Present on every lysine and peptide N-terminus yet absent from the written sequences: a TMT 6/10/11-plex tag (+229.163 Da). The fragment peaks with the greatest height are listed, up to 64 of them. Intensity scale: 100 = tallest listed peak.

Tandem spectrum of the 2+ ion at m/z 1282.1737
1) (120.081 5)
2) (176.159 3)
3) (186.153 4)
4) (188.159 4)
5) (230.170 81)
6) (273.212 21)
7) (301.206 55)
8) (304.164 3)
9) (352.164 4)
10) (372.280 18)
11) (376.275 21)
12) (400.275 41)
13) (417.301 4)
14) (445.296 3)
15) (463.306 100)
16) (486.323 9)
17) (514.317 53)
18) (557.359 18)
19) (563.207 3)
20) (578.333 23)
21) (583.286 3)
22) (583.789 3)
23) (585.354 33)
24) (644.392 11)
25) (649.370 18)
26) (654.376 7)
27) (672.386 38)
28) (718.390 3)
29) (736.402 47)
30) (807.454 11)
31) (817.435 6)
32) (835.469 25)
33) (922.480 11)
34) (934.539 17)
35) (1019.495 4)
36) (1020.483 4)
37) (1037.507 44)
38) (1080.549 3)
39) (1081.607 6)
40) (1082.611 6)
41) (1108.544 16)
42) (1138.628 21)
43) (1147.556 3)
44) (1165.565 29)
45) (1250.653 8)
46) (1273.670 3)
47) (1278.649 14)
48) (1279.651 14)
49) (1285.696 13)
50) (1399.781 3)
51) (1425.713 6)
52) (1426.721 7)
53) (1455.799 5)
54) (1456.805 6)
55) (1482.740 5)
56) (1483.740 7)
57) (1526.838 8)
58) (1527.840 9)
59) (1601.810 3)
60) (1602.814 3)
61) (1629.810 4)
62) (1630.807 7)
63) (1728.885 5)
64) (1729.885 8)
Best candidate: AVNASYSDAGLFGFVVSADSK
Reliability: 99%
Alternative assignments: none
Formula: C110[13C]8H181N25[15N]2O36 | Precursor mass error: -1.7 ppm | Intensity explained: 96% | Backbone bonds with an ion: 19 of 20 | Source protein: AT02348p (UQCR-C2, Q9VV75) | Organism: Drosophila melanogaster | Measured neutral mass: 2562.333 Da
Fragment annotation:
mz,ion
120.08,imm F
230.17,tag ion
273.21,a1
301.21,b1
304.16,internal-GFV
352.16,internal-FGF
372.28,a2
376.28,y1
400.28,b2
445.30,y2-H2O
463.31,y2
486.32,a3
514.32,b3
557.36,a4
578.33,y3
585.35,b4
644.39,a5
649.37,y4
654.38,b5-H2O
672.39,b5
718.39,y5-H2O
736.40,y5
817.44,b6-H2O
835.47,y6
922.48,b7
934.54,y7
1019.50,b8-H2O
1020.48,b8-NH3
1037.51,b8
1080.55,a9
1081.61,y8
1082.61,y8 isotope
1108.54,b9
1138.63,y9
1147.56,b10-H2O
1165.57,b10
1250.65,a11
1273.67,parent-NH3²⁺
1278.65,b11
1279.65,b11 isotope
1285.70,y10
1425.71,b12
1426.72,b12 isotope
1455.80,y12
1456.81,y12 isotope
1482.74,b13
1483.74,b13 isotope
1526.84,y13
1527.84,y13 isotope
1601.81,a14
1602.81,a14 isotope
1629.81,b14
1630.81,b14 isotope
1728.89,b15
1729.89,b15 isotope

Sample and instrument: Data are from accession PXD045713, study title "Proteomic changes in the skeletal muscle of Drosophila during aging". organism=Drosophila melanogaster. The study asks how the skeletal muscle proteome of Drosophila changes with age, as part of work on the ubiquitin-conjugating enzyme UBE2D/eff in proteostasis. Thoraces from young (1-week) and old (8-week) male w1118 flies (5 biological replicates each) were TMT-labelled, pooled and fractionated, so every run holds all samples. Sample details: run type: fraction series; strain: w1118; material: thorax (skeletal muscle), male; mixed conditions: age 1 week and 8 weeks; fraction: 1. The digestion used trypsin. Acquisition details: instrument Orbitrap Fusion, fragmentation HCD.